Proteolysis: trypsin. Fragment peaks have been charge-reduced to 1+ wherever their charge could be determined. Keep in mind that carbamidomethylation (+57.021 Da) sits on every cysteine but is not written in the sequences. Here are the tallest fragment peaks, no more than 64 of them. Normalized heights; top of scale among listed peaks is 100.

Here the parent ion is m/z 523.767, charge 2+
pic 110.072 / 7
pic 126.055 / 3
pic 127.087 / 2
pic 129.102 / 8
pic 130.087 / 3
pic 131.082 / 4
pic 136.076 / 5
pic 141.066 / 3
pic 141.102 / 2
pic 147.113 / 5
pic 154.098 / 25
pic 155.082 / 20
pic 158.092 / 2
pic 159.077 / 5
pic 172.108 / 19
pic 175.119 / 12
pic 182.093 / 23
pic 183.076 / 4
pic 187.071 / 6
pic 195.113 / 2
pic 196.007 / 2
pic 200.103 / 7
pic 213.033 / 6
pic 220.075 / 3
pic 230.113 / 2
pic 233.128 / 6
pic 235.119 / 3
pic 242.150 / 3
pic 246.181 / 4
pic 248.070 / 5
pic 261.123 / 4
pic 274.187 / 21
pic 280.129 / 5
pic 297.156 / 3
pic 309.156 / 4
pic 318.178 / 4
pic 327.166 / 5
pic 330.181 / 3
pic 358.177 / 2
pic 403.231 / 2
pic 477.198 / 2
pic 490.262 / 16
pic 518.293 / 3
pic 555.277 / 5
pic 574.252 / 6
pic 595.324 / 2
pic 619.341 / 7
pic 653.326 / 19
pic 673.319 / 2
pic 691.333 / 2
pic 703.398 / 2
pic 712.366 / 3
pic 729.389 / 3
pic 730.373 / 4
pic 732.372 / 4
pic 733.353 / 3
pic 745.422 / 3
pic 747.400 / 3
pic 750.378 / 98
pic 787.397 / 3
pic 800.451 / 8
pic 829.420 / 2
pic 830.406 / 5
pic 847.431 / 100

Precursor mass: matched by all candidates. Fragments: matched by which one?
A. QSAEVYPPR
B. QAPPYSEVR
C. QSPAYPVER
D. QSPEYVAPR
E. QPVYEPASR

(B)

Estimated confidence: 99%
Ion assignments: 175.119 = y1 | 274.187 = y2 | 403.231 = y3 | 490.262 = y4 | 653.326 = y5 | 327.166 = y5 2+ | 750.378 = y6 | 847.431 = y7 | 200.103 = b2 | 297.156 = b3 | 158.092 = y1-NH3 | 732.372 = y6-H2O | 733.353 = y6-NH3 | 829.420 = y7-H2O | 830.406 = y7-NH3 | 182.093 = b2-H2O | 183.076 = b2-NH3 | 280.129 = b3-NH3 | 172.108 = a2 | 195.113 = int. PP | 233.128 = int. PY-CO | 261.123 = int. PY | 358.177 = int. PPY | 477.198 = int. PYSE | 574.252 = int. PPYSE | 673.319 = int. PPYSEV | 136.076 = Imm-Y